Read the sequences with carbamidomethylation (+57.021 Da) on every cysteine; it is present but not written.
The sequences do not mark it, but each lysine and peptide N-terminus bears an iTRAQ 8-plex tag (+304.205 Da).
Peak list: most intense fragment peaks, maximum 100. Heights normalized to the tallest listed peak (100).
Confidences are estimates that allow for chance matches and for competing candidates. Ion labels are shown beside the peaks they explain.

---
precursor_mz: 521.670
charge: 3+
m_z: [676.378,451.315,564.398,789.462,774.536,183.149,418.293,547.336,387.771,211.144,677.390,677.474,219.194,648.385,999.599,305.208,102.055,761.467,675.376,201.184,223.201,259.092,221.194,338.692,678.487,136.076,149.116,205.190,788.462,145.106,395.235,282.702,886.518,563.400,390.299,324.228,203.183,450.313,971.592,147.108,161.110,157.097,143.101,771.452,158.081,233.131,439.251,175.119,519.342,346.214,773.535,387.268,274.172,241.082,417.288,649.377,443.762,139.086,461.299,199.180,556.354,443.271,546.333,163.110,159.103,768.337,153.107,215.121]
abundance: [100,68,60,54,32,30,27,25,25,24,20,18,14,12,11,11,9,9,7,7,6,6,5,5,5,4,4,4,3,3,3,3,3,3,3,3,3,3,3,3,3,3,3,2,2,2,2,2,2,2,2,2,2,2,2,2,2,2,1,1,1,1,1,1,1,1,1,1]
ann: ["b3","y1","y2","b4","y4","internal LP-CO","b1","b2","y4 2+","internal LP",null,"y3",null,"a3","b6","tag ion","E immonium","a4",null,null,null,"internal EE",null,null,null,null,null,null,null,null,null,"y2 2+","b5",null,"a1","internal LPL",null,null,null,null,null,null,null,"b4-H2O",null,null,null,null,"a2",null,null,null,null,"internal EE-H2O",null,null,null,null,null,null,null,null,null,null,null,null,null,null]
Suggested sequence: IEELPLIK - 99%
Formula: C59[13C]14H127N15[15N]2O19
Intensity explained: 79%
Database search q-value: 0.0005
From protein: eIF3a PCI domain-containing protein (PTTT1_LOCUS14259, A0A8J9S3E1)
Position in protein: 497-504
Neutral mass: 1561.988 Da

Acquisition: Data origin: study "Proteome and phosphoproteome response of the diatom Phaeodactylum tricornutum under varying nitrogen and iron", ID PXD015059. Species: Phaeodactylum tricornutum. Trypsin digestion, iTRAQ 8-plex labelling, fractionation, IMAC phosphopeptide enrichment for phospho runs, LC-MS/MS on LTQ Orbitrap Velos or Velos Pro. Recorded for this sample: material: cells. enzyme=trypsin. The instrument used was LTQ Orbitrap Velos.